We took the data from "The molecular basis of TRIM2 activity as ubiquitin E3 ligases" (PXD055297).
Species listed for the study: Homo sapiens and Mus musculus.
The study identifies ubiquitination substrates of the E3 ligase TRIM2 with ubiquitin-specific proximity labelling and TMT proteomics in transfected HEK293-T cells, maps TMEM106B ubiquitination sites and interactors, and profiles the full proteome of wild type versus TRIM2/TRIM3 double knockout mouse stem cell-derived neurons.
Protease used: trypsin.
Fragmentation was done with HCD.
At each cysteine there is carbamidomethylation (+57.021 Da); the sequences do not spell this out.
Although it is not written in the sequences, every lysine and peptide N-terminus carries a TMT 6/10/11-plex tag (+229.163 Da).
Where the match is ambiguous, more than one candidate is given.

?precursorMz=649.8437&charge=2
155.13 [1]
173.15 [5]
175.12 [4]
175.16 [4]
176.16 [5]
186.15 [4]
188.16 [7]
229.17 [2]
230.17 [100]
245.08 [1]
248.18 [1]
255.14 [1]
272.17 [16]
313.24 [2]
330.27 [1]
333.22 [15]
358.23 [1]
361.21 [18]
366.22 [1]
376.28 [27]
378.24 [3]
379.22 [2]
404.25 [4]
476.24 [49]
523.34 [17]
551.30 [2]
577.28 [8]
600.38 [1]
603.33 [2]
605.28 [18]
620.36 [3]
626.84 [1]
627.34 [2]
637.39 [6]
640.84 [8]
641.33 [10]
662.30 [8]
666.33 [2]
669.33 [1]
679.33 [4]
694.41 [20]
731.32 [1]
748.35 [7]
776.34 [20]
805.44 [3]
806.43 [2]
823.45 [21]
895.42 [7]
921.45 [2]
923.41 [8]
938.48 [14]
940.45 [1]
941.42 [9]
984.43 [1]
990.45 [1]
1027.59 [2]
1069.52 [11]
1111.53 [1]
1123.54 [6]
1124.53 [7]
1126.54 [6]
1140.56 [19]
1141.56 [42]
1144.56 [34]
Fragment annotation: y1 (376.28); y2 (523.34); y3 (637.39); y4 (694.41); y5 (823.45); y6 (938.48); b1 (361.21); b2 (476.24); b3 (605.28); b4 (662.30); b5 (776.34); b6 (923.41); y3-NH3 (620.36); y5-H2O (805.44); y5-NH3 (806.43); y6-NH3 (921.45); a1 (333.22); a3 (577.28); a5 (748.35); a6 (895.42); p-H2O²⁺ (640.84); p-NH3²⁺ (641.33); DE internal (245.08); intact tag (230.17)
Call: MDEGNFK
How sure: very high, 99%
Alternative assignments: n/a
Calculated mass: 1297.6742 Da | Precursor error: -1.1 ppm | Species: Mus musculus | Neutral mass: 1297.673 Da | Stretches of unproven order: none